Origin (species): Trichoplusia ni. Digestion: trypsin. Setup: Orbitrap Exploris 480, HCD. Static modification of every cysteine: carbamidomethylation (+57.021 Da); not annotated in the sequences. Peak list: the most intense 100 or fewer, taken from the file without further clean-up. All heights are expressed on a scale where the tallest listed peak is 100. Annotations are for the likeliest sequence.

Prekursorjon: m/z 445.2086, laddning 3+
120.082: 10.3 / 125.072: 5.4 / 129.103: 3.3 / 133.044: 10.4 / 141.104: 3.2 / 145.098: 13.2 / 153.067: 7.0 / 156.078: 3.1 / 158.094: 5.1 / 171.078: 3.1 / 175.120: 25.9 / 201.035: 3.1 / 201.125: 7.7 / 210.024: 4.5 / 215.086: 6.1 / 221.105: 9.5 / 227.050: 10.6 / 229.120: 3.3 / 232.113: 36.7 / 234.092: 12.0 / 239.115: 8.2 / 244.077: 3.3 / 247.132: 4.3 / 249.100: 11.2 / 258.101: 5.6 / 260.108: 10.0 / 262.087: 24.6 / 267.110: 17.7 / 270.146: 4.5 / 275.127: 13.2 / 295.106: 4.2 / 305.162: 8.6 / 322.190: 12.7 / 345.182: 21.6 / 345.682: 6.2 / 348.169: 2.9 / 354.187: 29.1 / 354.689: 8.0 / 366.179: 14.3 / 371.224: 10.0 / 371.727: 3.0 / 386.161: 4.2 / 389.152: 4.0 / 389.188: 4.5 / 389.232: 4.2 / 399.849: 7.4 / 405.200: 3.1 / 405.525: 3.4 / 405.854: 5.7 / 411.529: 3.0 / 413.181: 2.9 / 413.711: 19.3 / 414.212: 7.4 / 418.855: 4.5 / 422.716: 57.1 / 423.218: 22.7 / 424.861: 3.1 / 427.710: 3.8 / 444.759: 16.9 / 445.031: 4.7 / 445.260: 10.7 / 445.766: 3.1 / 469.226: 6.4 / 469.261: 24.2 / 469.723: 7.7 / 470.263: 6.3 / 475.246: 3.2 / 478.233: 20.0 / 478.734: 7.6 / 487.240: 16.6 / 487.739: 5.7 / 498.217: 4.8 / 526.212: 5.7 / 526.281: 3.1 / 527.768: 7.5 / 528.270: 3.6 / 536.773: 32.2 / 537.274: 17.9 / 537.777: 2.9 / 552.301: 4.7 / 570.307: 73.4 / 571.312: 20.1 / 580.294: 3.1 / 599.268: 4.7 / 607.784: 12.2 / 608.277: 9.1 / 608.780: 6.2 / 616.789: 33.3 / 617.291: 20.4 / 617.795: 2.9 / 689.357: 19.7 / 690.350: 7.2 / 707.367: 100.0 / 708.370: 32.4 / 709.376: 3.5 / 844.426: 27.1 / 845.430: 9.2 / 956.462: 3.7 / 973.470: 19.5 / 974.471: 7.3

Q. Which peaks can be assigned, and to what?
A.
175.120: y1
322.190: y2
469.261: y3
570.307: y4
707.367: y5
354.187: y5^2
844.426: y6
422.716: y6^2
973.470: y7
487.240: y7^2
536.773: y8^2
616.789: y9^2
411.529: y9^3
262.087: b2
158.094: y1-NH3
305.162: y2-NH3
552.301: y4-H2O
689.357: y5-H2O
345.182: y5-H2O^2
413.711: y6-H2O^2
478.233: y7-H2O^2
527.768: y8-H2O^2
607.784: y9-H2O^2
608.277: y9-NH3^2
244.077: b2-H2O
234.092: a2
201.125: internal-VE-CO
221.105: internal-HT-H2O
229.120: internal-VE
232.113: internal-CV-CO
239.115: internal-HT
247.132: internal-HH-CO
249.100: internal-EH-H2O
260.108: internal-CV
267.110: internal-EH
275.127: internal-HH
348.169: internal-VEH-H2O
366.179: internal-VEH
389.152: internal-CVE
526.212: internal-CVEH
120.082: imm F
133.044: imm C(cam)
345.682: y5-H2O^2+i
354.689: y5^2+i
414.212: y6-H2O^2+i
423.218: y6^2+i
470.263: y3+i
478.734: y7-H2O^2+i
487.739: y7^2+i
528.270: y8-H2O^2+i
537.274: y8^2+i
537.777: y8^2+2i
571.312: y4+i
608.780: y9-NH3^2+i
617.291: y9^2+i
617.795: y9^2+2i
708.370: y5+i
709.376: y5+2i
845.430: y6+i
974.471: y7+i

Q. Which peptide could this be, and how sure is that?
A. TCVEHHTFFR
Estimated confidence: almost certain
Other contenders: nothing close